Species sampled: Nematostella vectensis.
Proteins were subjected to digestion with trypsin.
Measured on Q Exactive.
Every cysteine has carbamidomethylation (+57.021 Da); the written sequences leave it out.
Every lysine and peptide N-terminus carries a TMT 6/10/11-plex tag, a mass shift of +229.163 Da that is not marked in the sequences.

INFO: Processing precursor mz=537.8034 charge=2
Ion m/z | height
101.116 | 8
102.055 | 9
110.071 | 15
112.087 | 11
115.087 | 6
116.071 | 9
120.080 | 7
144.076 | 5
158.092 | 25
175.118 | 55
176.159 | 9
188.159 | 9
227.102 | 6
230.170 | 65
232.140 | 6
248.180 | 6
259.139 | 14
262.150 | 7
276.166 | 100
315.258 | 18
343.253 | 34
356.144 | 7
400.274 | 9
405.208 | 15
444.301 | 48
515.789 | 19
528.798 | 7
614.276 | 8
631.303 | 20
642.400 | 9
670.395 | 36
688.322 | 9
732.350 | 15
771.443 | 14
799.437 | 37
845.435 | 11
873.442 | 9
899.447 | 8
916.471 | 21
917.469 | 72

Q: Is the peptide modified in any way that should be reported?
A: No modifications to list.

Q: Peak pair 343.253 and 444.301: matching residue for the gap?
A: gap=101.048; residue=threonine (T); residue mass=101.048

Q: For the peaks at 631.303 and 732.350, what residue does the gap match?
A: The gap is 101.047, which matches threonine (T), residue mass 101.048.

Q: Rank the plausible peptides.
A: LTPEETR (secure, 98%)

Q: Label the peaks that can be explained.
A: [(102.055, "imm. E"), (112.087, "imm. R-NH3"), (158.092, "y1-NH3"), (175.118, "y1"), (227.102, "internal PE"), (230.170, "intact tag"), (259.139, "y2-NH3"), (276.166, "y2"), (315.258, "a1"), (343.253, "b1"), (356.144, "internal PEE"), (405.208, "y3"), (444.301, "b2"), (528.798, "parent-H2O++"), (614.276, "y5-NH3"), (631.303, "y5"), (642.400, "a4"), (670.395, "b4"), (732.350, "y6"), (771.443, "a5"), (799.437, "b5")]

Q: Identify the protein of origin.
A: EF-hand domain-containing protein (NEMVEDRAFT_v1g230938, A7SU70), residues 8 to 14.

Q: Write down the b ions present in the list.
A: b1, b2, b4 and b5.

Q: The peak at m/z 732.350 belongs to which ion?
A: The ion at m/z 732.350 is y6, corresponding to the last 6 residues (TPEETR), charge 1+.

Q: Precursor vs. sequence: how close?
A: The computed m/z is 537.8033; the error is therefore +0.2 ppm.